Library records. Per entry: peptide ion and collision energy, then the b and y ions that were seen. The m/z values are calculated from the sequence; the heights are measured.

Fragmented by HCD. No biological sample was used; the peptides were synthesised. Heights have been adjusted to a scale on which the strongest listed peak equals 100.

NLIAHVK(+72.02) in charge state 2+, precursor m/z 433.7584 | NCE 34
• 110.071 56 <Imm-H>
• 228.134 52 <b2>
• 320.195 7 <y5^2>
• 341.218 11 <b3>
• 376.737 8 <y6^2>
• 526.298 91 <y4>
• 639.382 100 <y5>
• 752.466 32 <y6>

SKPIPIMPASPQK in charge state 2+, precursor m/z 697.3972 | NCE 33
• 147.113 6 <y1>
• 216.134 20 <b2>
• 372.224 17 <y3>
• 379.697 5 <y7^2>
• 426.271 4 <b4>
• 459.256 5 <y4>
• 484.765 29 <y9^2>
• 627.346 46 <y6>
• 653.881 2 <y12^2>
• 758.387 30 <y7>
• 871.471 6 <y8>
• 968.523 100 <y9>
• 1022.570 2 <b10>
• 1081.607 5 <y10>
• 1178.660 29 <y11>

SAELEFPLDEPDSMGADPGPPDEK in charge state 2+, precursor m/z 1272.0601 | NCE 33
• 159.076 9 <b2>
• 288.119 23 <b3>
• 401.203 9 <b4>
• 488.235 7 <y4>
• 530.246 11 <b5>
• 585.288 31 <y5>
• 642.309 7 <y6>
• 739.362 100 <y7>
• 854.389 5 <y8>
• 1412.600 8 <y14>

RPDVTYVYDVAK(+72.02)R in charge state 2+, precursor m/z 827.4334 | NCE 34
• 175.119 62 <y1>
• 254.161 28 <b2>
• 369.188 67 <b3>
• 412.219 5 <y6^2>
• 446.272 5 <y3>
• 468.257 8 <b4>
• 545.341 100 <y4>
• 555.267 5 <b9^2>
• 569.304 4 <b5>
• 643.343 5 <y10^2>
• 660.367 4 <y5>
• 732.367 6 <b6>
• 823.431 6 <y6>
• 831.436 19 <b7>
• 922.499 7 <y7>
• 994.499 15 <b8>
• 1085.563 7 <y8>
• 1109.526 79 <b9>
• 1186.610 15 <y9>
• 1208.595 4 <b10>
• 1279.632 18 <b11>
• 1285.679 46 <y10>
• 1400.706 17 <y11>
• 1479.748 9 <b12>
• 1497.758 23 <y12>

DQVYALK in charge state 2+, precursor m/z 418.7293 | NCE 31
• 147.113 71 <y1>
• 244.093 100 <b2>
• 247.652 1 <y4^2>
• 260.197 59 <y2>
• 331.234 34 <y3>
• 343.161 9 <b3>
• 494.297 96 <y4>
• 506.225 3 <b4>
• 577.262 3 <b5>
• 593.366 88 <y5>
• 721.424 2 <y6>

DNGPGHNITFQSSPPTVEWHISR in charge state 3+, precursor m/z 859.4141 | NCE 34
• 175.119 100 <y1>
• 375.235 18 <y3>
• 562.796 27 <y9^2>
• 578.232 13 <b6>
• 611.322 96 <y10^2>
• 698.373 23 <y5>
• 805.359 32 <b8>
• 827.416 28 <y6>
• 906.406 20 <b9>
• 1027.532 14 <y8>
• 1124.585 74 <y9>
• 1221.637 55 <y10>
• 1308.670 18 <y11>
• 1395.702 21 <y12>

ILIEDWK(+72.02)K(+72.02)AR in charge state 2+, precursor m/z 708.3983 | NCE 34
• 175.119 21 <y1>
• 227.175 68 <b2>
• 246.156 13 <y2>
• 340.259 4 <b3>
• 416.737 2 <y5^2>
• 446.272 22 <y3>
• 595.314 2 <y8^2>
• 646.388 23 <y4>
• 832.468 46 <y5>
• 947.495 63 <y6>
• 970.524 2 <b7>
• 1076.537 100 <y7>
• 1189.621 87 <y8>
• 1302.705 15 <y9>

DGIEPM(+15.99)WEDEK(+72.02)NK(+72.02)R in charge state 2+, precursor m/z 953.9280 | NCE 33
• 175.119 30 <y1>
• 286.140 24 <b3>
• 375.235 17 <y2>
• 489.278 24 <y3>
• 689.394 19 <y4>
• 746.840 84 <y10^2>
• 818.437 37 <y5>
• 933.464 69 <y6>
• 1062.506 66 <y7>
• 1248.585 100 <y8>
• 1395.621 10 <y9>
• 1492.674 49 <y10>

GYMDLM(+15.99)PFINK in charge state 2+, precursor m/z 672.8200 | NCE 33
• 147.113 16 <y1>
• 221.092 40 <b2>
• 261.156 43 <y2>
• 352.133 3 <b3>
• 374.240 22 <y3>
• 383.202 2 <y6^2>
• 467.159 6 <b4>
• 521.308 8 <y4>
• 580.244 3 <b5>
• 618.361 100 <y5>
• 727.279 3 <b6>
• 765.396 22 <y6>
• 878.480 17 <y7>
• 993.507 29 <y8>
• 1124.548 17 <y9>

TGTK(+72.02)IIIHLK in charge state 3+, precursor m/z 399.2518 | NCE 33
• 147.113 52 <y1>
• 159.076 30 <b2>
• 199.132 7 <y3^2>
• 260.124 6 <b3>
• 260.197 56 <y2>
• 397.256 100 <y3>
• 460.240 33 <b4>
• 468.816 7 <y7^2>
• 510.340 71 <y4>
• 525.321 4 <b9^2>
• 573.324 9 <b5>
• 623.424 68 <y5>
• 736.508 41 <y6>
• 936.624 8 <y7>

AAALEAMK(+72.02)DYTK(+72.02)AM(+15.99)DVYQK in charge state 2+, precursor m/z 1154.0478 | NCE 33
• 143.081 35 <b2>
• 147.113 21 <y1>
• 214.119 100 <b3>
• 275.171 19 <y2>
• 327.203 36 <b4>
• 438.235 74 <y3>
• 456.245 51 <b5>
• 527.282 56 <b6>
• 537.303 32 <y4>
• 652.330 28 <y5>
• 658.323 19 <b7>
• 799.365 45 <y6>
• 858.439 11 <b8>
• 870.403 43 <y7>
• 1070.519 29 <y8>
• 1171.566 35 <y9>
• 1334.630 25 <y10>
• 1449.657 45 <y11>
• 1649.773 32 <y12>
• 1780.813 17 <y13>

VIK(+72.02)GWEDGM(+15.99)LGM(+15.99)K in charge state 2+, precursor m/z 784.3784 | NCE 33
• 147.113 74 <y1>
• 213.160 68 <b2>
• 294.148 27 <y2>
• 351.170 41 <y3>
• 413.276 70 <b3>
• 464.254 20 <y4>
• 668.311 33 <y6>
• 783.338 43 <y7>
• 912.380 59 <y8>
• 1098.459 28 <y9>
• 1155.481 100 <y10>
• 1355.597 21 <y11>

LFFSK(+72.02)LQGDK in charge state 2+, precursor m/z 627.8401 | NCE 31
• 147.113 19 <y1>
• 261.160 51 <b2>
• 262.140 5 <y2>
• 319.161 20 <y3>
• 348.192 4 <b5^2>
• 408.228 5 <b3>
• 424.230 1 <y7^2>
• 447.220 22 <y4>
• 495.260 2 <b4>
• 497.764 12 <y8^2>
• 554.787 1 <b9^2>
• 560.304 35 <y5>
• 695.376 1 <b5>
• 760.420 20 <y6>
• 808.460 1 <b6>
• 847.452 58 <y7>
• 936.519 3 <b7>
• 994.520 100 <y8>
• 1141.589 10 <y9>